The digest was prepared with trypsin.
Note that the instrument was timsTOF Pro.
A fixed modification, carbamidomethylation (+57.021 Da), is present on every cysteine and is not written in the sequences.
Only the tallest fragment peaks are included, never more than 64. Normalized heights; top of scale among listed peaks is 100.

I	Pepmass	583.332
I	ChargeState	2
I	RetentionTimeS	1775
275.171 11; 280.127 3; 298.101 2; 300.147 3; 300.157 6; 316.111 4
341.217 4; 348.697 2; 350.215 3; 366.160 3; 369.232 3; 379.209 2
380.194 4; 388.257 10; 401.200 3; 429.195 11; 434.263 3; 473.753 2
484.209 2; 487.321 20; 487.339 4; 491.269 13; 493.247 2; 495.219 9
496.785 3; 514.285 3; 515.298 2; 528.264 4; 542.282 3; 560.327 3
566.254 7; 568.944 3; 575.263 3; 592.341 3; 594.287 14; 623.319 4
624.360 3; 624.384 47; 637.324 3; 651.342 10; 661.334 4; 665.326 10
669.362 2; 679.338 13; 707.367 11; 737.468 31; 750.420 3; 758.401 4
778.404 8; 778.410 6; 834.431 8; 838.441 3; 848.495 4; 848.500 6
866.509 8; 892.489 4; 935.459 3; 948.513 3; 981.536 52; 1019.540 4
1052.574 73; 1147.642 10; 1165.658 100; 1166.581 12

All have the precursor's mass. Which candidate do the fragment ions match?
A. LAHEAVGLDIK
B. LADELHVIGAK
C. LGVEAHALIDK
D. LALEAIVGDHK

Answer: B

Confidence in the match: confident, 99%
Interpreted peaks: 275.171 [y3], 298.101 [int ADE-H2O], 300.157 [b3], 316.111 [int ADE], 341.217 [int VIGA], 369.232 [y7 2+], 380.194 [int ELH], 388.257 [y4], 401.200 [a4], 429.195 [b4], 487.321 [y5], 491.269 [y9 2+], 495.219 [int DELH], 514.285 [a5], 542.282 [b5], 624.384 [y6], 651.342 [a6], 661.334 [b6-H2O], 679.338 [b6], 737.468 [y7], 778.410 [b7], 848.500 [y8-H2O], 866.509 [y8], 948.513 [b9], 981.536 [y9], 1019.540 [b10], 1052.574 [y10], 1165.658 [precursor]